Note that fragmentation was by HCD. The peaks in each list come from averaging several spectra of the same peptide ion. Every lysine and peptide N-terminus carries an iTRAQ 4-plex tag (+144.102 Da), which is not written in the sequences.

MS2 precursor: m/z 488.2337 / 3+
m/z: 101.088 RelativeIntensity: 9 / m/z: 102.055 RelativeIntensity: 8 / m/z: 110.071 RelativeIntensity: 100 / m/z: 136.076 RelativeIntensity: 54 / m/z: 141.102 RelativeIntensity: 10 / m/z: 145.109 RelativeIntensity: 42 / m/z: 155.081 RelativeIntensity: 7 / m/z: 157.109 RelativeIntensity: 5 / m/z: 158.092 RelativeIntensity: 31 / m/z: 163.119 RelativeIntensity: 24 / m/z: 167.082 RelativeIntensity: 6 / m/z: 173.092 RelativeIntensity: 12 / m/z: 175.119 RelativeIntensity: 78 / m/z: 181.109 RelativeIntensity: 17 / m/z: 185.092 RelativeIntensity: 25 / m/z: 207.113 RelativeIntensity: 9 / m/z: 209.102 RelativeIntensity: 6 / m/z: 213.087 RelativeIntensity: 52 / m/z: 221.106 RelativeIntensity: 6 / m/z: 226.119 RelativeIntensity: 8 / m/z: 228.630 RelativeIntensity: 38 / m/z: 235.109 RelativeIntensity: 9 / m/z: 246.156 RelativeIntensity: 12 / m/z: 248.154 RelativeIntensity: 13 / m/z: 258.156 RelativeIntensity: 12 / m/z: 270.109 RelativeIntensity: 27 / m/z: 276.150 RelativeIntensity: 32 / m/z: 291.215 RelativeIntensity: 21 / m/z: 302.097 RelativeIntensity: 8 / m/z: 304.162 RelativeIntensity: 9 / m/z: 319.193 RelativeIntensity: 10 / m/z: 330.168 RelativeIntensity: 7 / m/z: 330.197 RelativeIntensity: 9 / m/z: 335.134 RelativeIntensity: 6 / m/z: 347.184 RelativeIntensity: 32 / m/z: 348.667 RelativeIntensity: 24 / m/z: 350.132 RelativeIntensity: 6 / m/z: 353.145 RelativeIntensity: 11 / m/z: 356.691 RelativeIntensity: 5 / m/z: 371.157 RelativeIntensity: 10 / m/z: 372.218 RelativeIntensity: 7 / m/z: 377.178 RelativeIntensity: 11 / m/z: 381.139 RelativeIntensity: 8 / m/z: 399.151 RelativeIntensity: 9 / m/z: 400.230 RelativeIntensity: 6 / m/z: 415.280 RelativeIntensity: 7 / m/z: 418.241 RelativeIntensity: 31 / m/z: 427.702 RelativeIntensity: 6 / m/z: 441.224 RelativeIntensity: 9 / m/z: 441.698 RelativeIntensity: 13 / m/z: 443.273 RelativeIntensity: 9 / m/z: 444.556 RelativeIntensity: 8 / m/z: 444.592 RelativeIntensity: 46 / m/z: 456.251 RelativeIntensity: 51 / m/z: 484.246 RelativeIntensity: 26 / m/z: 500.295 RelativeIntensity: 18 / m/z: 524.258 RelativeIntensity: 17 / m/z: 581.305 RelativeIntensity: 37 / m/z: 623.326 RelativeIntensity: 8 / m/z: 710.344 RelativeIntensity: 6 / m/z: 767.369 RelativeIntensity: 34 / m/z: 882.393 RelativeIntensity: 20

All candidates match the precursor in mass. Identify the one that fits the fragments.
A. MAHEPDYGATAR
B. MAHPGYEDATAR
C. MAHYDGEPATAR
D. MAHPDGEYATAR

(D)

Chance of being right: 99%
Peaks accounted for:
ion	m/z
imm(E)	102.055
imm(H)	110.071
imm(Y)	136.076
cleaved tag	145.109
internal-AT-H2O	155.081
y1-H2O	157.109
y1-NH3	158.092
internal-AT	173.092
y1	175.119
internal-AH-CO	181.109
internal-PD-CO	185.092
internal-YA-CO	207.113
internal-AH	209.102
internal-PD	213.087
internal-YA	235.109
y2	246.156
a1	248.154
internal-PDG	270.109
b1	276.150
internal-DGE	302.097
a2	319.193
b2	347.184
b5^2	348.667
internal-GEY	350.132
b6^2	377.178
internal-PDGE	399.151
y4-H2O	400.230
y4	418.241
b7^2	441.698
a3	456.251
b3	484.246
b4	581.305
y6	710.344
y7	767.369
b7	882.393